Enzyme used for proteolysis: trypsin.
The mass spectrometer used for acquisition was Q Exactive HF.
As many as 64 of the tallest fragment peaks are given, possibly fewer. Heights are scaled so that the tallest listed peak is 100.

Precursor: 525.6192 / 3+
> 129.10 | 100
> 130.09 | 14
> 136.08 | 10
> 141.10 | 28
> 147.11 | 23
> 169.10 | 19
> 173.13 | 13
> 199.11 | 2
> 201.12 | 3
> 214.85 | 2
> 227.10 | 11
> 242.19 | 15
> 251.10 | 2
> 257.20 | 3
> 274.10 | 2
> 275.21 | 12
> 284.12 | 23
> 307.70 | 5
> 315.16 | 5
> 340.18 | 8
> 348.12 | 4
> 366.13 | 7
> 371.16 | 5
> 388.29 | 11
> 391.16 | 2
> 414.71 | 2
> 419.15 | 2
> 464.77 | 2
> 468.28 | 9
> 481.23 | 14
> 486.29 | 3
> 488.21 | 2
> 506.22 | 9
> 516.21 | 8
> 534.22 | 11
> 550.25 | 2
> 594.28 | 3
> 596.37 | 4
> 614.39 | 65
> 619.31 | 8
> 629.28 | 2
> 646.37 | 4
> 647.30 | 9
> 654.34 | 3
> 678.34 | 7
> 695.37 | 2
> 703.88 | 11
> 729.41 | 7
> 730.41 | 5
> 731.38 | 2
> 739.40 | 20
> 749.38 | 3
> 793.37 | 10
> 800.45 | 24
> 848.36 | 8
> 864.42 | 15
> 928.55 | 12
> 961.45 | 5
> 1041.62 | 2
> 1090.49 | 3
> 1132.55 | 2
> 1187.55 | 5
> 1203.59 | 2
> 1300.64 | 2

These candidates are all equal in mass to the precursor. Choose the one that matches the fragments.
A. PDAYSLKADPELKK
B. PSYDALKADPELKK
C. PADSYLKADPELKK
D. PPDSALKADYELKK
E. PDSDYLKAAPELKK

C; PADSYLKADPELKK. Matched ions (b and y): 20 for A, 18 for B, 23 for C, 7 for D and 11 for E.

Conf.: 0.99
Ion assignments: y1-18 (129.10); y1-17 (130.09); immonium Y (136.08); a2 (141.10); y1 (147.11); b2 (169.10); PE-28 internal (199.11); PE internal (227.10); LK internal (242.19); SY internal (251.10); y2-18 (257.20); ADS internal (274.10); y2 (275.21); b3 (284.12); y5(2+) (307.70); KAD internal (315.16); PEL internal (340.18); DSY-18 internal (348.12); DSY internal (366.13); b4 (371.16); y3 (388.29); b8-18(2+) (414.71); y8(2+) (464.77); PELK internal (468.28); b9(2+) (481.23); a5 (506.22); b5-18 (516.21); b5 (534.22); b11(2+) (594.28); y5-18 (596.37); y5 (614.39); a6 (619.31); b6-18 (629.28); y11(2+) (646.37); b6 (647.30); y12-17(2+) (695.37); y12(2+) (703.88); y6 (729.41); y13(2+) (739.40); y7 (800.45); y8 (928.55); b9 (961.45); y9 (1041.62); b11 (1187.55); b12 (1300.64)